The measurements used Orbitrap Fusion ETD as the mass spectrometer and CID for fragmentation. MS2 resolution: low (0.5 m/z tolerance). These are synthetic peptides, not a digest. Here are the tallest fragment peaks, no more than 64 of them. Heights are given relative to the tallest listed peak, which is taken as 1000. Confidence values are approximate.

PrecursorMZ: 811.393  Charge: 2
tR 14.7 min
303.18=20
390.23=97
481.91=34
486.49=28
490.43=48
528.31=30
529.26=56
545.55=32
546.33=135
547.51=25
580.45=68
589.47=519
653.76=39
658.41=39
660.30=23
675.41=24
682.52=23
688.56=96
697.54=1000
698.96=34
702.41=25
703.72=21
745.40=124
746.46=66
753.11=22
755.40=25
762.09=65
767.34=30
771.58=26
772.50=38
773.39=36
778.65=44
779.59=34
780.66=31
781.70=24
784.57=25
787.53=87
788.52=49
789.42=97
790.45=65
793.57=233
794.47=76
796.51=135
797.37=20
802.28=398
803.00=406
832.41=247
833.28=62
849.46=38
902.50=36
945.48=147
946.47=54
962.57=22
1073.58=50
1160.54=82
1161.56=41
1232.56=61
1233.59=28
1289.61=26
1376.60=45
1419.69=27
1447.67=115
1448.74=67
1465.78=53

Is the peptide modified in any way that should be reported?
Modifications to report: none.

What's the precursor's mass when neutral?
The m/z less the proton mass (1.00728), all multiplied by 2, is 1620.771 Da.

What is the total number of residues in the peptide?
Number of residues: 14.

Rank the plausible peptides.
VESESQLSSERSQR (confident, 99%)

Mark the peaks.
303.18  y(2)
390.23  y(3)
546.33  y(4)
675.41  y(5)
849.46  y(7)
962.57  y(8)
481.91  y(8)²⁺
589.47  y(10)²⁺
697.54  y(12)²⁺
660.30  b(6)
773.39  b(7)
1232.56  b(11)
1447.67  b(13)
528.31  y(4)-H2O
529.26  y(4)-NH3
658.41  y(5)-NH3
945.48  y(8)-NH3
1073.58  y(9)-NH3
1160.54  y(10)-NH3
1289.61  y(11)-NH3
1376.60  y(12)-NH3
688.56  y(12)-H2O²⁺
755.40  b(7)-H2O
1419.69  a(13)
745.40  y(6)-NH3 or a(7)
832.41  y(7)-NH3 or a(8)
802.28  p-H2O²⁺
547.51  y(4) iso1
946.47  y(8)-NH3 iso1
1161.56  y(10)-NH3 iso1
1233.59  b(11) iso1
1448.74  b(13) iso1

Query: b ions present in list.
b6, b7, b11 and b13.

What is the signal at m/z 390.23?
m/z 390.23 is labelled y(3), which refers to the last 3 residues (SQR), charge 1+.